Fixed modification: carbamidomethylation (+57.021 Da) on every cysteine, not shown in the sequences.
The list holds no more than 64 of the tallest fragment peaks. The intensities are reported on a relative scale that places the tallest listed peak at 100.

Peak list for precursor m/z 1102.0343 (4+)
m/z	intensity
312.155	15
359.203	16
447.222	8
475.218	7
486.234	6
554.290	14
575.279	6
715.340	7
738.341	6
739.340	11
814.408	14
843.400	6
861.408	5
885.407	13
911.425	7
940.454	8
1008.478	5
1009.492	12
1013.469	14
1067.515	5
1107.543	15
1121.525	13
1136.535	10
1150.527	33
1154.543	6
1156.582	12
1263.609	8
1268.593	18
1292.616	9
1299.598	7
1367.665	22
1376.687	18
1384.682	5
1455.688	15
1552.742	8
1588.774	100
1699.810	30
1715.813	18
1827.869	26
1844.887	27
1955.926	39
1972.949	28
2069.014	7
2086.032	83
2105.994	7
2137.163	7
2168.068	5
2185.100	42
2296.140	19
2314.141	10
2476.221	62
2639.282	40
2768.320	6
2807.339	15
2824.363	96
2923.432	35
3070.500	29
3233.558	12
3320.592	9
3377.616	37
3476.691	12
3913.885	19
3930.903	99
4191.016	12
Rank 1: (ac)-ATPYPGATQVGSYFVGQYYQVLQQQPDLIHQFYSEPSR
Probability: 0.99
Competing matches: none found
Calculated mass: 4404.1128 Da
Precursor mass error: -1.1 ppm
Explained intensity: 82%
Cleavages seen: 25 of 37
Peak labels:
312.155  b_3
359.203  y_3
447.222  a_4
475.218  b_4
486.234  internal-PYPGA
554.290  internal-PGATQV
575.279  y_5
738.341  y_6
885.407  y_7
911.425  b_9-H2O
1013.469  y_8
1067.515  b_11-H2O
1107.543  y_27^3
1150.527  y_9
1154.543  b_12-H2O
1263.609  y_10
1376.687  y_11
1588.774  y_13
1699.810  y_14-NH3
1827.869  y_15-NH3
1844.887  y_15
1955.926  y_16-NH3
1972.949  y_16
2069.014  y_17-NH3
2086.032  y_17
2168.068  y_18-NH3
2185.100  y_18
2296.140  y_19-NH3
2476.221  y_20
2639.282  y_21
2807.339  y_23-NH3
2824.363  y_23
2923.432  y_24
3070.500  y_25
3233.558  y_26
3320.592  y_27
3377.616  y_28
3476.691  y_29
3913.885  y_34-NH3
3930.903  y_34
4191.016  y_36

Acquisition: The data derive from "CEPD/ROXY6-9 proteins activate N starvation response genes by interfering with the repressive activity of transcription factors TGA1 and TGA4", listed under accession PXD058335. The material is from Arabidopsis thaliana. Sample details: strain: Col-0; material: root; treatment: biotin 150 µM, 1 h; extract: streptavidin pull-down of biotinylated proteins. The protease used was trypsin. The peptides were measured on Q Exactive HF. Where isotope peaks gave a fragment's charge, it was converted to its singly charged m/z.